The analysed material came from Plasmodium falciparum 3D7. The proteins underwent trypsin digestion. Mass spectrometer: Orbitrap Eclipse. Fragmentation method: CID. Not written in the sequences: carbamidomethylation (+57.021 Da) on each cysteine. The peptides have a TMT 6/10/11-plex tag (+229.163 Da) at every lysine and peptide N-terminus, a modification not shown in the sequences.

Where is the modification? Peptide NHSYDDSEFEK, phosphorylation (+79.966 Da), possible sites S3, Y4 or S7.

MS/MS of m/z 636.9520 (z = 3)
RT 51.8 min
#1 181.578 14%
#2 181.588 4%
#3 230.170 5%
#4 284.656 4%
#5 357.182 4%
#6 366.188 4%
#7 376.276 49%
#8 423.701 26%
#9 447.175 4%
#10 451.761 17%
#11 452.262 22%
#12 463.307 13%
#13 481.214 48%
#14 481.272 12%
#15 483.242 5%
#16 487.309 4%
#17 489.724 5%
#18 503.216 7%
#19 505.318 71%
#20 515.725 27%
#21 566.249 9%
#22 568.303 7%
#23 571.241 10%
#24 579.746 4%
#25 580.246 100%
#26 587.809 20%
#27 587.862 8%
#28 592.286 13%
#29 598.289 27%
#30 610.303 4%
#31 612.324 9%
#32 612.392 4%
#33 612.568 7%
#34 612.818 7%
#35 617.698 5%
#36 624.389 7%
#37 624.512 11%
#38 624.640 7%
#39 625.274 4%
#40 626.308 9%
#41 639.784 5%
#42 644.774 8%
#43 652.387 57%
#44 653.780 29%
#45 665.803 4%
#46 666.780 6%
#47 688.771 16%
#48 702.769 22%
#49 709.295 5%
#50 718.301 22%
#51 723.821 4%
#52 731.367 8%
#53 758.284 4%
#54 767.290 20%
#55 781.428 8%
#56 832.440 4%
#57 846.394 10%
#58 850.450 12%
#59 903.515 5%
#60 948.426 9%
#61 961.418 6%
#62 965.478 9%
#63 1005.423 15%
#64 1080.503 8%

It sits on S7: NHSYDDS[+79.9663]EFEK. Placement on S7 fits b5++ at 423.701, b6++ at 481.214 and b5 at 846.394; placement on Y4 does not. There is a fit between b5++ at 423.701, b6++ at 481.214 and b5 at 846.394 and S7, and none between b5++ at 423.701, b6++ at 481.214 and b5 at 846.394 and S3.

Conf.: secure, 99%
Assigned peaks: 580.246 is b8-H3PO4++ | 505.318 is y2 | 652.387 is y3 | 376.276 is y1 | 481.214 is b6++ | 653.780 is b9-H3PO4++ | 515.725 is b7-H3PO4++ | 423.701 is b5++ | 718.301 is b10-H3PO4++ | 702.769 is b9++ | 767.290 is b10++ | 850.450 is y5-H3PO4 | 481.272 is b2 | 846.394 is b5 | 965.478 is y6-H3PO4 | 948.426 is y5 | 781.428 is y4 | 731.367 is b4 | 1080.503 is y7-H3PO4 | 568.303 is b3 | 961.418 is b6 | 483.242 is y6-H3PO4++ | 230.170 is tag ion | 284.656 is b3++ | 665.803 is y9-H3PO4++ | 357.182 is b4-H2O++ | 487.309 is y2-H2O | 366.188 is b4++ | 758.284 is b10-H2O++